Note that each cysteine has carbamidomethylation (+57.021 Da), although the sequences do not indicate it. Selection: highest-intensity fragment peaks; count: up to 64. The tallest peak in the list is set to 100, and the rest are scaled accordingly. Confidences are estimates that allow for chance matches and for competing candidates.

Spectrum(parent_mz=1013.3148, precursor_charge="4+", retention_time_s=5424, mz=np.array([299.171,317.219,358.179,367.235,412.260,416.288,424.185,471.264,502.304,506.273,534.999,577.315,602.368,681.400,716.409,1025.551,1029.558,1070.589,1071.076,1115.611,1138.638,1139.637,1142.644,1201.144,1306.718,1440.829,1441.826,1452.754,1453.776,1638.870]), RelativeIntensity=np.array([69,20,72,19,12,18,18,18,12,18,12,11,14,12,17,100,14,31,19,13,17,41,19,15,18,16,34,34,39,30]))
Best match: ANLLEIAPHLSAPLPIM(ox)LPLYKWWQLPYYWVGIK (prob. 90%)
Chemical formula: C201H297N43O44S | Theoretical neutral mass: 4049.2045 Da | Matched intensity: 68%
Marked peaks:
* 317.219 = y3
* 416.288 = y4
* 602.368 = y5
* 1025.551 = y8
* 1138.638 = y9
* 1452.754 = y11
* 1638.870 = y12
* 1070.589 = y16++
* 299.171 = b3
* 412.260 = b4
* 1440.829 = b14
* 1142.644 = b21++
* 471.264 = b9-H2O++
* 358.179 = int PIM(ox)
* 424.185 = int PYY
* 502.304 = int PLYK
* 506.273 = int PHLSA
* 681.400 = int PLPIM(ox)L

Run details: Material from Mus musculus was analysed. Peptides were generated by digestion with trypsin. MS instrument: Q Exactive.